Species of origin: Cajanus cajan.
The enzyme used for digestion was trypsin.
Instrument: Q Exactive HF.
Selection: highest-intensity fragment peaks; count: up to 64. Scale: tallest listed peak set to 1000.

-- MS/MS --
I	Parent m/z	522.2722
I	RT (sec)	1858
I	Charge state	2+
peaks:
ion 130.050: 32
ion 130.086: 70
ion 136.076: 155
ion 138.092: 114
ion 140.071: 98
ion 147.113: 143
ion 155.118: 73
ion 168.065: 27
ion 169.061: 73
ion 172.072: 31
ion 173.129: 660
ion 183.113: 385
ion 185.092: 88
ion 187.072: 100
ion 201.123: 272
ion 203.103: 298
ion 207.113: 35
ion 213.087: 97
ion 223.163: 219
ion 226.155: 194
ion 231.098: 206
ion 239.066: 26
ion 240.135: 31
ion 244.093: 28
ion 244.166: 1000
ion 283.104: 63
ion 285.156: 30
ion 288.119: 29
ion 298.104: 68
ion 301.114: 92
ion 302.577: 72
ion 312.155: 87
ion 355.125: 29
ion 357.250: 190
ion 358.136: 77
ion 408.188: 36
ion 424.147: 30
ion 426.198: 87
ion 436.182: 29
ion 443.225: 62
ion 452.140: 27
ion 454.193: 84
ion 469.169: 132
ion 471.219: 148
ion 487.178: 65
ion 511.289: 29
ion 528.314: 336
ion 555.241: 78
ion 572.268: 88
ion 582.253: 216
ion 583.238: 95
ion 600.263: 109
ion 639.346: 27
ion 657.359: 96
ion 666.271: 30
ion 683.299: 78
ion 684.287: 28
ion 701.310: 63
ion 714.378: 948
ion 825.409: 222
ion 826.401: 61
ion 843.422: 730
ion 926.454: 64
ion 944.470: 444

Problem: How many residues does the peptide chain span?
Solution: 10 amino acid residues.

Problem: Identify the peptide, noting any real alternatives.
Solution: VTEGEGNLPK [99%]

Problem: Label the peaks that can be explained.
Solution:
244.166 → y(2)
714.378 → y(7)
843.422 → y(8)
173.129 → a(2)
944.470 → y(9)
183.113 → b(2)-H2O
528.314 → y(5)
203.103 → internal TE-CO
201.123 → b(2)
825.409 → y(8)-H2O
231.098 → internal TE
226.155 → y(2)-H2O
357.250 → y(3)
147.113 → y(1)
187.072 → internal EG
213.087 → internal TE-H2O
657.359 → y(6)
301.114 → internal EGN
312.155 → b(3)-H2O
555.241 → b(6)-H2O
358.136 → internal GEGN
169.061 → internal EG-H2O
130.086 → y(1)-NH3
926.454 → y(9)-H2O
283.104 → internal EGN-H2O
826.401 → y(8)-NH3
172.072 → internal GN
285.156 → internal GNL
288.119 → internal TEG
511.289 → y(5)-NH3
244.093 → internal GEG
639.346 → y(6)-H2O